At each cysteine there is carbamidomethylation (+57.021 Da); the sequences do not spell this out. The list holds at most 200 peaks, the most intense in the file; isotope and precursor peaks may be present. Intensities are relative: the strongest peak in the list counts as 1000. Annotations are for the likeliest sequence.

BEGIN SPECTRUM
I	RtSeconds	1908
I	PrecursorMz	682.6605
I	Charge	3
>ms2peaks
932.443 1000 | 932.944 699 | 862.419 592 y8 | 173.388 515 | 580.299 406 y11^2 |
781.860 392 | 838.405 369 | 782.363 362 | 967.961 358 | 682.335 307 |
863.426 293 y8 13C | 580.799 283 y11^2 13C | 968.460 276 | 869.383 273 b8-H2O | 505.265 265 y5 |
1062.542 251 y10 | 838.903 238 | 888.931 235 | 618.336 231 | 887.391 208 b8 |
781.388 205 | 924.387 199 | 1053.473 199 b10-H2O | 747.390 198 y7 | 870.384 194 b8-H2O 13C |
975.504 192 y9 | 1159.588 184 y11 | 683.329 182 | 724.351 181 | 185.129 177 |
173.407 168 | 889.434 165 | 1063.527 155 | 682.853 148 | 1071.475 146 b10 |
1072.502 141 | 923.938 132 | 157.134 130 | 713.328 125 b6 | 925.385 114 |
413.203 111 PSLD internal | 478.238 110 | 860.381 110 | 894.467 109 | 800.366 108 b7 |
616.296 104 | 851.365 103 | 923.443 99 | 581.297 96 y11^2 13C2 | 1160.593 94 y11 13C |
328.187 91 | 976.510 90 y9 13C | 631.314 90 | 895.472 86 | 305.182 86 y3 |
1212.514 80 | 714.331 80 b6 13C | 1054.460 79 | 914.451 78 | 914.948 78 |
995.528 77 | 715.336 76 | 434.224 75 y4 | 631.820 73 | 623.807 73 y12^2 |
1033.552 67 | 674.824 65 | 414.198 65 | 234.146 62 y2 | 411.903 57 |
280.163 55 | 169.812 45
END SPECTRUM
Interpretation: LEHFDASSPSLDEIAQ[+0.9840]ASK, 98%
Elemental formula: C88H136N22O34; Mass error: +0.4 ppm; Matched intensity: 35%; Source protein: Ribosome maturation factor RimP (rimP, A0A0D8FVX1); Residues: 36-54; Residues the ladder does not order: L1-A6, E13-I14, S18-K19

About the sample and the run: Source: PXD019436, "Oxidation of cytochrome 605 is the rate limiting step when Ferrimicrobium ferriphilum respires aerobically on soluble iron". The biological source of the sample is Ferrimicrobium acidiphilum DSM 19497. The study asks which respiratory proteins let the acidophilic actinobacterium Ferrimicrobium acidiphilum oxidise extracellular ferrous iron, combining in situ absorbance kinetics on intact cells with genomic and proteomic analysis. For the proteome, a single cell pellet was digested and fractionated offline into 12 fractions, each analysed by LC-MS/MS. Sample details: run type: fraction series; strain: DSM 19497; material: cells; fraction: basic reverse phase fraction 07. The enzyme used for digestion was trypsin. Tandem mass spectra were obtained on Orbitrap Fusion by means of HCD fragmentation.